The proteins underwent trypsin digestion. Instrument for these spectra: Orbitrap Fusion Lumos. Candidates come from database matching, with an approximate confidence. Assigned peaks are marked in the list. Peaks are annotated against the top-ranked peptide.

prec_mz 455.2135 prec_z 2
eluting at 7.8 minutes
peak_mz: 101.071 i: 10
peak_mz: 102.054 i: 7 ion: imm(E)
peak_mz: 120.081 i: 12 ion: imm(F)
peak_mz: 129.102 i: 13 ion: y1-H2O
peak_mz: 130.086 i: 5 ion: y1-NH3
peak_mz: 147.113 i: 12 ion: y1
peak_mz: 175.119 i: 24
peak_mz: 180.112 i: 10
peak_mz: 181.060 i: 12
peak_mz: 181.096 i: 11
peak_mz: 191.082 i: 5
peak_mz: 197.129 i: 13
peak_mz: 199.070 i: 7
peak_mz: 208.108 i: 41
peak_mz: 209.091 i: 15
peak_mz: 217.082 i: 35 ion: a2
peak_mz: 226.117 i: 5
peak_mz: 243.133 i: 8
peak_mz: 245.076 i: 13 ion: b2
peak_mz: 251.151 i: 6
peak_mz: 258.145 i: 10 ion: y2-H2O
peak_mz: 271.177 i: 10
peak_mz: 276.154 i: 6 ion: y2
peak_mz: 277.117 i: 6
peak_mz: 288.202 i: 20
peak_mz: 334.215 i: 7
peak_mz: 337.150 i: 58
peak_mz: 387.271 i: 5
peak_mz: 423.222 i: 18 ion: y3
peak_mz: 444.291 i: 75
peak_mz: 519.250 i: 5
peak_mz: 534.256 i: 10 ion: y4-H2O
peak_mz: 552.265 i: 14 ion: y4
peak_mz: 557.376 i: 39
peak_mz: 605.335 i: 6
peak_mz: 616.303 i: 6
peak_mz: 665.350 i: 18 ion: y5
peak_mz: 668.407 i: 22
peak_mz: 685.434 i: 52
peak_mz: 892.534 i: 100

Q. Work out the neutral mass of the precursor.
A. The value is 908.412 Da, the product of (m/z − 1.00728) and 2.

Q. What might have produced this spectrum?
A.
1. DELEFEK (prob. 0.99)

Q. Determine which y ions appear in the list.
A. y1, y2, y3, y4 and y5.

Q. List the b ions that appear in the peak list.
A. b2.

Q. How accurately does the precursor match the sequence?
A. The expected m/z is 455.2136, making the error -0.3 ppm.